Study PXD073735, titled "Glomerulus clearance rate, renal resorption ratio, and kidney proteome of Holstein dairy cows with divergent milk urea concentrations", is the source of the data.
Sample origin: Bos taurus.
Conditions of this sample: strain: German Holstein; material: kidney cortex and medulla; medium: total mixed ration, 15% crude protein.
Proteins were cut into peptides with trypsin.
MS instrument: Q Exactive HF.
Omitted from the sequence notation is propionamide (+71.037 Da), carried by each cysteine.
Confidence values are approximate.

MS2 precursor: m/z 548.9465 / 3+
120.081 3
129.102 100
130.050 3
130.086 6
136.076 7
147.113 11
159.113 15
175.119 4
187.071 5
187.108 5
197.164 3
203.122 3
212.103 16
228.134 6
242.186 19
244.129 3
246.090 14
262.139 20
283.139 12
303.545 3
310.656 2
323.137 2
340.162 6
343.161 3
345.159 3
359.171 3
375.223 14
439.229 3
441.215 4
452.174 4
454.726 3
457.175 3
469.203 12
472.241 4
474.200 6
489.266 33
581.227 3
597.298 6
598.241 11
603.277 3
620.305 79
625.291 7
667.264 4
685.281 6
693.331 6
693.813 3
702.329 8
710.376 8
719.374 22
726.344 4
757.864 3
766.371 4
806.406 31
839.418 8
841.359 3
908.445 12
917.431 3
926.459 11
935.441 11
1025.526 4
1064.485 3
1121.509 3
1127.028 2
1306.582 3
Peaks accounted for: 129.102: y1-H2O, 130.086: y1-NH3, 147.113: y1, 159.113: int SV-CO, 187.071: int GE, 187.108: int SV, 212.103: int PN, 228.134: int NL, 242.186: b2, 244.129: y2-H2O, 246.090: int MN, 262.139: y2, 283.139: int PNA, 310.656: y5²⁺, 340.162: int PNAG, 343.161: int NLD, 345.159: int VMN, 359.171: int MNL, 375.223: y3, 454.726: b9-H2O²⁺, 469.203: int PNAGE, 472.241: y4-NH3, 474.200: int MNLD, 489.266: y4, 603.277: y5-NH3, 620.305: y5, 693.331: y13-H2O²⁺, 693.813: y13-NH3²⁺, 702.329: y13²⁺, 710.376: b7, 719.374: y6, 757.864: y14-NH3²⁺, 766.371: y14²⁺, 806.406: y7, 839.418: b8, 908.445: b9-H2O, 917.431: y8-H2O, 926.459: b9, 935.441: y8, 1025.526: b10, 1064.485: y9, 1121.509: y10, 1306.582: y12
Shortlist:
#1 IKPNAGEESVMNLDK [very strong]
Mods: none; Chemical formula: C69H117N19O25S; Calculated mass: 1643.8189 Da; Mass error: -0.7 ppm; Intensity explained: 86%; Backbone bonds with an ion: 13 of 14; Source protein: Succinate dehydrogenase [ubiquinone] flavoprotein subunit, mitochondrial (SDHA, P31039); Species: Bos taurus; Peptide ends: one end was not made by the enzyme; Stretches of unproven order: N4-A5